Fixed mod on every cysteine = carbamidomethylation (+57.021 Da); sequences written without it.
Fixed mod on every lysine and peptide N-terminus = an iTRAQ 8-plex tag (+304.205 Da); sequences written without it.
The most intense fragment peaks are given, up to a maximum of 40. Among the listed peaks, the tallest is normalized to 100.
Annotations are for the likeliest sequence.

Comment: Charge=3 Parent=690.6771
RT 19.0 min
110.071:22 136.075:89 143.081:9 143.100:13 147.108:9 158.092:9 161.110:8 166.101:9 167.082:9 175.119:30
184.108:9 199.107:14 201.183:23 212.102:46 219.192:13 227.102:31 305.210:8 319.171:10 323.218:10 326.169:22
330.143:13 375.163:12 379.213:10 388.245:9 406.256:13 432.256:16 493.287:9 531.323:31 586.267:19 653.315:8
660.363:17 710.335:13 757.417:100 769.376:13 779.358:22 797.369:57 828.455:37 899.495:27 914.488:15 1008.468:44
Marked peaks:
- 136.08: Y immonium
- 143.08: int(AA)
- 158.09: y1-NH3
- 175.12: y1
- 184.11: int(PN-CO)
- 199.11: int(PE-CO)
- 212.10: int(PN)
- 227.10: int(PE)
- 305.21: cleaved tag
- 319.17: y3
- 326.17: int(PEV)
- 375.16: int(PNY)
- 379.21: y7^2
- 406.26: b1
- 432.26: y4
- 493.29: b2
- 531.32: y5
- 653.32: b3
- 660.36: y6
- 710.34: b4
- 757.42: y7
- 769.38: a5
- 779.36: b5-H2O
- 797.37: b5
- 828.46: y8
- 899.50: y9
- 1008.47: b7
Sequences that fit:
  TSCGSPNYAAPEVISGR - 0.99
Precursor error: -2.9 ppm
Share of listed intensity explained: 80%
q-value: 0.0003
Observed mass: 2069.009 Da
Order not shown by the fragments: P6-N7, S15-G16

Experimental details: Proteins were subjected to digestion with trypsin. Mass spectrometer: Q Exactive.